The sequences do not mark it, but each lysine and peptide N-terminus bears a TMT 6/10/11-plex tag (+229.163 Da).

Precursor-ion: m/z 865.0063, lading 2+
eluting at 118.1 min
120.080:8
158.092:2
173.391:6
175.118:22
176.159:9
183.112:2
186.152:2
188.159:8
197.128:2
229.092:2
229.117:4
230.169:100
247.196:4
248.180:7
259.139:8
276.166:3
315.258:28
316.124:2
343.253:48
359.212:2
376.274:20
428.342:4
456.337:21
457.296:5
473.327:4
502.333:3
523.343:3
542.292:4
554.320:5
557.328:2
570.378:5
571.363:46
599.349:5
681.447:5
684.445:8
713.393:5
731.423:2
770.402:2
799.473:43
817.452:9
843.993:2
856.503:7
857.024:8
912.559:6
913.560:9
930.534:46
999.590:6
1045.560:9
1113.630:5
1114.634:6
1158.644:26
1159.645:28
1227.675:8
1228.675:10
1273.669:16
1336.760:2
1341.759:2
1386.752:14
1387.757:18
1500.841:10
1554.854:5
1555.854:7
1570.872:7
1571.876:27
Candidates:
  LIDLDLSNNLITR - very high
Modifications: only the fixed ones; Calculated monoisotopic mass: 1727.9984 Da; Precursor mass error: -0.2 ppm; Intensity explained: 74%; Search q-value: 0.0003; Observed mass: 1727.998 Da; Residues whose order the peaks leave open: none
Annotation: {"158.092": "y1-NH3", "175.118": "y1", "229.092": "int NN", "229.117": "int ID", "230.169": "whole tag", "259.139": "y2-NH3", "276.166": "y2", "315.258": "a1", "316.124": "int SNN", "343.253": "b1", "428.342": "a2", "456.337": "b2", "502.333": "y4", "571.363": "b3", "599.349": "y5-NH3", "684.445": "b4", "713.393": "y6-NH3", "799.473": "b5", "817.452": "y7", "912.559": "b6", "930.534": "y8", "999.590": "b7", "1045.560": "y9", "1113.630": "b8", "1114.634": "b8 iso1", "1158.644": "y10", "1159.645": "y10 iso1", "1227.675": "b9", "1228.675": "b9 iso1", "1273.669": "y11", "1386.752": "y12", "1387.757": "y12 iso1"}

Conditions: Source species: Drosophila melanogaster. Sample details: run type: fraction series; strain: w1118; material: thorax (skeletal muscle), male; mixed conditions: age 1 week and 8 weeks; fraction: 4. Proteolysis was carried out with trypsin. Run on Orbitrap Fusion, fragmented with HCD.